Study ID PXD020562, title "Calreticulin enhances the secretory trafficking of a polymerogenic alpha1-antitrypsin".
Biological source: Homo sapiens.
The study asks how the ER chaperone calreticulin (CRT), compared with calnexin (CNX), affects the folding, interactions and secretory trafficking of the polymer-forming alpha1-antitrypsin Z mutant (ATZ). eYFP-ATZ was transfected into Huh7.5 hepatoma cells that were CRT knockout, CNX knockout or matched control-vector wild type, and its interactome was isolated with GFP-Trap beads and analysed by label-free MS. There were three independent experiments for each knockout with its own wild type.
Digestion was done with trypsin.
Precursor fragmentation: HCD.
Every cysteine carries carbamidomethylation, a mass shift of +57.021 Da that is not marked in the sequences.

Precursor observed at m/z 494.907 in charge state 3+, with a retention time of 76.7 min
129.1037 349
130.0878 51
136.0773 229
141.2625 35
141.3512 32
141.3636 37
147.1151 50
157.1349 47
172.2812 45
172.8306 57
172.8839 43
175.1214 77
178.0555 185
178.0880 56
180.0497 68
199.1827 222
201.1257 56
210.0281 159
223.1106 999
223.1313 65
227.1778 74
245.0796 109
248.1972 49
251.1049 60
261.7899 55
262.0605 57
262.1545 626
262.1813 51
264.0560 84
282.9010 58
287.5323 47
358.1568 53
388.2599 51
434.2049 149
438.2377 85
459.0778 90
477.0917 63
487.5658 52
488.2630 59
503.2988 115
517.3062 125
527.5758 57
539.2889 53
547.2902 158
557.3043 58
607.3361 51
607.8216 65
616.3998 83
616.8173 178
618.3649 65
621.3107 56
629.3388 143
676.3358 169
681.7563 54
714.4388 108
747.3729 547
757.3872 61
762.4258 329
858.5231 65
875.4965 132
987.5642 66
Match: SYEDLKAELGN(deam)SR (99%)
Modifications: deamidation on N11; Molecular formula: C62H99N17O25; Bonds covered: 8 of 12; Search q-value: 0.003; Neutral mass: 1481.699 Da; Order taken from the database: S1-Y2, E3-L5, G10-N11
Peak labels:
136.08 → immonium Y
175.12 → y1
223.11 → a2
245.08 → int ED
251.10 → b2
262.15 → y2
434.20 → y4
438.24 → y8(2+)
547.29 → y5
616.82 → y11(2+)
676.34 → y6
747.37 → y7